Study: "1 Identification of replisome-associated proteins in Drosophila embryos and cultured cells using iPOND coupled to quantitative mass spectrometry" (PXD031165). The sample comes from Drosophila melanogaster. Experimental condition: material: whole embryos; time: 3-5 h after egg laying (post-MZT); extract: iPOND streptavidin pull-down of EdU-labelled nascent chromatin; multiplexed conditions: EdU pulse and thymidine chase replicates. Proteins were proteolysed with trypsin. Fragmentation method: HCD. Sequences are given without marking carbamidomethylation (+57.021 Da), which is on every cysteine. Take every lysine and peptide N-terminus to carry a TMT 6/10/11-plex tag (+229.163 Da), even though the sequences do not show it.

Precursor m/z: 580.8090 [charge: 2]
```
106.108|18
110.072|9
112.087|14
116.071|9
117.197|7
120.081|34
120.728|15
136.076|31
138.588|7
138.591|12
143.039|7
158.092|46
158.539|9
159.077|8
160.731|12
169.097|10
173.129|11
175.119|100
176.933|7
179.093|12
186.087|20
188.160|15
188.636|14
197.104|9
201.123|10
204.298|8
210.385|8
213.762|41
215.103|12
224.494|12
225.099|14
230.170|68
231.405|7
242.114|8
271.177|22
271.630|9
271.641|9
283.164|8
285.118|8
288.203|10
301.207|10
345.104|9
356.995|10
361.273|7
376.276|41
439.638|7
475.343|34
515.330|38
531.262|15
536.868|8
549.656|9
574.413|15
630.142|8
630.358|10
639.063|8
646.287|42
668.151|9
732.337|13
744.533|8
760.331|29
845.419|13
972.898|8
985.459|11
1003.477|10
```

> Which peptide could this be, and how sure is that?
ADDDNLLR (confidence 99%)

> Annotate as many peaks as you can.
112.087 imm(R-NH3), 158.092 y(1)-NH3, 175.119 y(1), 230.170 tag ion, 271.177 y(2)-NH3, 288.203 y(2), 301.207 b(1), 345.104 internal DDN, 515.330 y(4), 531.262 b(3), 630.358 y(5), 646.287 b(4), 732.337 a(5), 760.331 b(5)